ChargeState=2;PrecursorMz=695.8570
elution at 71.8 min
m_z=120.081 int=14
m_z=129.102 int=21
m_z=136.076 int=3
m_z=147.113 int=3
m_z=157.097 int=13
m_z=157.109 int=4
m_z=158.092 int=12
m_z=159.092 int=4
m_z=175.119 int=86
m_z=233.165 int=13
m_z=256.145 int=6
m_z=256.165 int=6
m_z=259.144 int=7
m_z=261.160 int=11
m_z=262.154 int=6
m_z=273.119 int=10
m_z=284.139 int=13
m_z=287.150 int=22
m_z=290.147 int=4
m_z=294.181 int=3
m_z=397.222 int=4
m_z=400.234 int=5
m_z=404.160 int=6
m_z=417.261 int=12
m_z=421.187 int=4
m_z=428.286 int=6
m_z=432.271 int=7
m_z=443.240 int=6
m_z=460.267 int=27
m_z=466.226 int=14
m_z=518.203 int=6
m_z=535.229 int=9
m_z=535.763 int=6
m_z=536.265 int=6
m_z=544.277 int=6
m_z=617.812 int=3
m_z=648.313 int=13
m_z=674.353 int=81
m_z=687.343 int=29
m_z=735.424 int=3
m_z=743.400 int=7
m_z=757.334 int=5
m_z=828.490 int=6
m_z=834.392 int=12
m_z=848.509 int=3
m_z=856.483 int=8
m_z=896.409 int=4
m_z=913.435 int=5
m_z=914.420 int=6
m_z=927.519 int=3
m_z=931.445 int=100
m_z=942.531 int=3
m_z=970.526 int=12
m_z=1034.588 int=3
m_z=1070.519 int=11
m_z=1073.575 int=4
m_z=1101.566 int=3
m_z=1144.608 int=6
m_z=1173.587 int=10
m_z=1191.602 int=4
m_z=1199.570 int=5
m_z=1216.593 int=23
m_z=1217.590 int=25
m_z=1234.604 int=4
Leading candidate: [Carbamyl]-LFRPWLNMDR 99%
Modified residues: carbamylation on the N-terminus; Chemical formula: C63H95N19O15S; Calculated mass: 1389.6976 Da; Share of listed intensity explained: 73%; Protein match: Branched-chain-amino-acid aminotransferase, mitochondrial (BCAT2, O15382); Taxon: Homo sapiens; Precursor neutral mass: 1389.699 Da; Residues whose order the peaks leave open: none
Peak identities:
175.119: y1 +R
290.147: y2 +D
421.187: y3 +M
535.229: y4 +N
648.313: y5 +L
834.392: y6 +W
931.445: y7 +P
466.226: y7++
544.277: y8++ +R
1234.604: y9 +F
617.812: y9++
157.097: b1 +[Carbamyl]-L
460.267: b3 +FR
743.400: b5 +PW
856.483: b6 +L
970.526: b7 +N
1101.566: b8 +M
1216.593: b9 +D
157.109: y1-H2O
158.092: y1-NH3
273.119: y2-NH3
404.160: y3-NH3
518.203: y4-NH3
913.435: y7-H2O
914.420: y7-NH3
1070.519: y8-NH3
535.763: y8-NH3++
1217.590: y9-NH3
443.240: b3-NH3
1199.570: b9-NH3
129.102: a1
432.271: a3
828.490: a6
942.531: a7
1073.575: a8
687.343: precursor-NH3++
256.145: internal PW-CO
284.139: internal PW
397.222: internal PWL
757.334: internal PWLNMD
120.081: immonium F
159.092: immonium W
536.265: y8-NH3++ isotope

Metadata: Sample: Homo sapiens. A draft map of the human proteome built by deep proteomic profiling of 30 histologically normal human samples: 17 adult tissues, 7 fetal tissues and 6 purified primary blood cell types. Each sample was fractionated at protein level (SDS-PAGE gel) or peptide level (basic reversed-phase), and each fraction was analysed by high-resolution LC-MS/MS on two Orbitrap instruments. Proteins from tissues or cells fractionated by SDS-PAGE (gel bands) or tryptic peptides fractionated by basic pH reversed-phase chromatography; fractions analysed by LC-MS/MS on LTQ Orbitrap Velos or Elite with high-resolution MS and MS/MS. The sample: clinical group: histologically normal; time: adult; material: CD4+ T cells; extract: basic reversed-phase peptide fractionation; method: basic reversed-phase fractionation, LTQ Orbitrap Elite; fraction: 03. Cleaved with trypsin. Fragmentation type: HCD.